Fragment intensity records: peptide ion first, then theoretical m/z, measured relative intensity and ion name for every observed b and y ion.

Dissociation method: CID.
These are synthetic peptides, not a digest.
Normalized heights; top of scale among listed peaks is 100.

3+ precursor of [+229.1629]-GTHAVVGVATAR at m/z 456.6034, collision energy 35
175.119|2% y1
246.156|1% y2
263.153|24% b3^2+
298.671|72% b4^2+
337.203|2% y7^2+
347.204|11% y3
348.206|100% b5^2+
386.737|3% y8^2+
388.239|4% b2
397.740|60% b6^2+
418.241|17% y4
422.256|5% y9^2+
426.250|29% b7^2+
475.785|7% b8^2+
511.303|8% b9^2+
517.309|14% y5
525.298|12% b3
541.309|1% y11^2+
561.827|3% b10^2+
574.331|62% y6
596.335|9% b4
597.346|4% b11^2+
673.399|44% y7
695.404|3% b5
772.468|9% y8
843.505|2% y9

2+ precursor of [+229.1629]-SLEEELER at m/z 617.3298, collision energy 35
175.119|9% y1
304.162|3% y2
317.202|15% b1
402.690|6% y6^2+
417.246|43% y3
430.286|14% b2
546.288|37% y4
559.329|49% b3
675.331|34% y5
688.371|54% b4
804.373|14% y6
817.414|100% b5
917.457|20% y7
930.498|49% b6
1059.541|98% b7

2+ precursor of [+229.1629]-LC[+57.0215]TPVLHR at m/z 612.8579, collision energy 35
175.119|11% y1
312.178|8% y2
343.254|30% b1
425.262|9% y3
503.285|25% b2
524.330|3% y4
525.802|21% b7^2+
604.333|87% b3
621.383|29% y5
701.385|1% b4
722.431|22% y6
800.454|54% b5
882.461|72% y7
913.538|100% b6
1050.597|70% b7

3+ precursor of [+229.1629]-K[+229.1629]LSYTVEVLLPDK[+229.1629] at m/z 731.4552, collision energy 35
294.681|2% y3^2+
351.223|1% y4^2+
376.276|12% y1
491.303|2% y2
526.331|4% b5^2+
575.865|7% b6^2+
587.428|6% b1
588.355|100% y3
640.387|28% b7^2+
689.921|51% b8^2+
701.440|21% y4
703.411|2% y10^2+
746.927|72% y11^2+
803.005|77% b10^2+
803.469|66% y12^2+
814.524|10% y5
909.045|4% b12^2+
913.592|3% y6
1042.635|2% y7

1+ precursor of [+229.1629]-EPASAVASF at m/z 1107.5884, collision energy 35
359.213|18% b1
456.266|3% b2
527.303|12% b3
614.335|23% b4
685.372|66% b5
749.383|33% y8
784.440|100% b6
855.477|93% b7
942.509|60% b8

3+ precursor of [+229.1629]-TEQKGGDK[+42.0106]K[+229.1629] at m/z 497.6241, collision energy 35
273.694|23% y2^2+
331.218|13% b1
358.711|43% b4^2+
359.718|21% y4^2+
376.276|100% y1
387.221|9% b5^2+
388.229|19% y5^2+
415.732|36% b6^2+
452.277|4% y6^2+
473.246|24% b7^2+
516.306|1% y7^2+
546.381|72% y2
558.298|25% b8^2+
588.319|3% b3
661.408|35% y3
716.414|24% b4
718.430|30% y4
773.435|9% b5
775.451|48% y5
830.457|4% b6
945.484|4% b7

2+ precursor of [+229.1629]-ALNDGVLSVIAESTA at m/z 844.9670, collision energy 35
278.135|3% y3
301.207|3% b1
414.291|10% b2
478.214|10% y5
528.334|7% b3
591.298|21% y6
643.361|31% b4
690.367|17% y7
700.383|24% b5
777.399|38% y8
799.451|100% b6
890.483|17% y9
912.535|24% b7
999.567|10% b8
1098.636|48% b9
1211.720|45% b10
1275.643|3% y13
1282.757|17% b11
1411.799|24% b12

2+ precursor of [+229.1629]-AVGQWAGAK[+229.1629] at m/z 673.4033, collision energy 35
301.207|56% b1
376.276|43% y1
400.276|48% b2
445.258|2% y6^2+
447.313|16% y2
457.297|22% b3
473.769|11% y7^2+
504.334|83% y3
523.303|1% y8^2+
575.371|82% y4
585.356|70% b4
761.451|71% y5
771.435|58% b5
842.472|56% b6
889.509|19% y6
899.494|22% b7
946.531|100% y7
970.531|33% b8
1045.599|60% y8

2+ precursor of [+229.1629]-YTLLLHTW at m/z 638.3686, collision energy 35
205.097|1% y1
306.145|9% y2
393.234|1% b1
443.204|7% y3
485.800|43% b6^2+
494.281|3% b2
536.324|100% b7^2+
556.288|3% y4
607.365|8% b3
720.449|28% b4
833.533|73% b5
970.592|14% b6
1071.640|3% b7

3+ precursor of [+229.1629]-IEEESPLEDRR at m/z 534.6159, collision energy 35
166.114|90% y2^2+
175.119|17% y1
331.220|31% y2
343.254|10% b1
344.690|2% y5^2+
446.247|6% y3
472.297|29% b2
565.775|17% y9^2+
575.290|6% y4
601.339|58% b3
630.297|8% y10^2+
688.374|4% y5
714.364|38% b10^2+
730.382|100% b4
785.426|4% y6
817.414|40% b5
1027.551|2% b7
1156.594|6% b8
1271.620|62% b9

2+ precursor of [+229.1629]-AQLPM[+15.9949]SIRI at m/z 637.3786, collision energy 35
288.203|5% y2
301.207|32% b1
401.287|11% y3
429.266|42% b2
488.319|5% y4
542.350|100% b3
571.831|84% b8^2+
732.407|42% y6
786.438|16% b5
845.491|16% y7
873.470|16% b6
973.550|32% y8
986.554|16% b7

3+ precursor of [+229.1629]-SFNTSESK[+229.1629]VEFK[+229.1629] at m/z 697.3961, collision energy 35
317.202|12% b1
326.697|1% y3^2+
376.276|39% y1
464.271|13% b2
523.344|64% y2
554.860|18% y5^2+
578.314|18% b3
598.376|97% y6^2+
652.387|49% y3
662.897|23% y7^2+
670.367|71% b8^2+
679.361|23% b4
706.414|16% y8^2+
719.901|42% b9^2+
751.455|38% y4
756.937|26% y9^2+
766.393|9% b5
784.422|100% b10^2+
813.959|28% y10^2+
857.956|34% b11^2+
887.493|49% y11^2+
895.436|34% b6
982.468|11% b7
1108.713|1% y5
1195.745|4% y6
1411.820|3% y8
1438.794|1% b9
1567.837|2% b10

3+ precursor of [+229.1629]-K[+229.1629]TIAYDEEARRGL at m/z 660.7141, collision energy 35
286.685|21% y5^2+
294.218|9% b1^2+
345.224|21% y3
351.206|18% y6^2+
401.284|21% b3^2+
415.728|100% y7^2+
436.802|21% b4^2+
473.241|6% y8^2+
518.334|6% b5^2+
572.363|15% y5
575.847|47% b6^2+
587.428|6% b1
590.291|6% y10^2+
646.833|26% y11^2+
688.476|3% b2
697.357|6% y12^2+
701.405|3% y6
704.890|18% b8^2+
740.408|6% b9^2+
801.560|6% b3
818.459|15% b10^2+
830.448|12% y7
872.597|6% b4
896.510|3% b11^2+
1150.687|47% b6
1279.730|3% b7
1408.772|3% b8

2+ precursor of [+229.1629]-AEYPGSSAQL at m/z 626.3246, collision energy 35
260.160|13% y2
331.198|4% y3
418.230|4% y4
430.250|8% b2
505.262|9% y5
562.283|6% y6
593.313|100% b3
659.336|42% y7
747.387|4% b5
822.399|4% y8
834.419|21% b6
921.452|15% b7
992.489|49% b8
1120.547|4% b9